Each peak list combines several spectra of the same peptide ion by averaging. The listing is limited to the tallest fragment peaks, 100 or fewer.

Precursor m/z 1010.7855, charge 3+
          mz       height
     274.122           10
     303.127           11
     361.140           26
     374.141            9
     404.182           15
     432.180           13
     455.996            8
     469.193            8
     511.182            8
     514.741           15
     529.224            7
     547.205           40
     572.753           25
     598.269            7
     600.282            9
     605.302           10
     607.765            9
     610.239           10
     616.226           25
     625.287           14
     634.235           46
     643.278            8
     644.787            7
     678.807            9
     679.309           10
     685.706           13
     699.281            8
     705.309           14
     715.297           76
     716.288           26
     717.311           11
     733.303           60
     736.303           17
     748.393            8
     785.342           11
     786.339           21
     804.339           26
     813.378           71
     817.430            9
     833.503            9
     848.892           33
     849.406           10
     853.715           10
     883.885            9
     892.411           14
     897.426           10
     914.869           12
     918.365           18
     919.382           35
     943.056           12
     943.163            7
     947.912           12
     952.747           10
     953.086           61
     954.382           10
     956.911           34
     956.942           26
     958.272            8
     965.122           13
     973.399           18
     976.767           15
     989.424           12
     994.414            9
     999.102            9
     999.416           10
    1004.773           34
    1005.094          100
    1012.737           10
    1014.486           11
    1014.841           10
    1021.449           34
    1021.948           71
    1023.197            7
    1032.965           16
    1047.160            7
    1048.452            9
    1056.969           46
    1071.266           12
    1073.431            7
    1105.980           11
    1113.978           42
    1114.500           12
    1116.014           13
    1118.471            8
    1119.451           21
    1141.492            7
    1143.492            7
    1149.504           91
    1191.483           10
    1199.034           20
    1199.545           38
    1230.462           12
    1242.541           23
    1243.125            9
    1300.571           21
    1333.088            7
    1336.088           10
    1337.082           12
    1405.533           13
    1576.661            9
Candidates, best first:
1. SSWADSVANAEESAPATAAAN[Deamidated]GSVANHSNSR: fairly confident
2. SSWADSVANAEESAPATAAANGSVAN[Deamidated]HSNSR: doubtful
Modifications: deamidation on N21
Formula: C122H188N40O51
Calculated monoisotopic mass: 3029.3347 Da
Intensity explained: 62%
Bonds covered: 20 of 30
Annotated peaks (first sequence):
ion	m/z
b3	361.140
a4	404.182
b4	432.180
y10++	514.741
b5	547.205
y5	600.282
y12++	607.765
b6-H2O	616.226
b6	634.235
y13++	643.278
y14++	678.807
y14++ isotope	679.309
a7	705.309
b7-H2O	715.297
b7	733.303
y7	785.342
b8-H2O	786.339
b8	804.339
y17++	813.378
y18++	848.892
y18++ isotope	849.406
y19-NH3++	883.885
y19++	892.411
b9	918.365
y20-H2O++	947.912
y29+++	952.747
y20++	956.942
b10	989.424
precursor-H2O+++	1004.773
precursor-NH3+++	1005.094
y21++	1021.449
y21++ isotope	1021.948
y22-NH3++	1048.452
y22++	1056.969
y23++	1113.978
b11	1118.471
y11	1143.492
y24++	1149.504
y25++	1199.034
y25++ isotope	1199.545
b12-NH3	1230.462
y26++	1242.541
b14	1405.533

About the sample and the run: Material from Zea mays was analysed. Fragmentation = CID.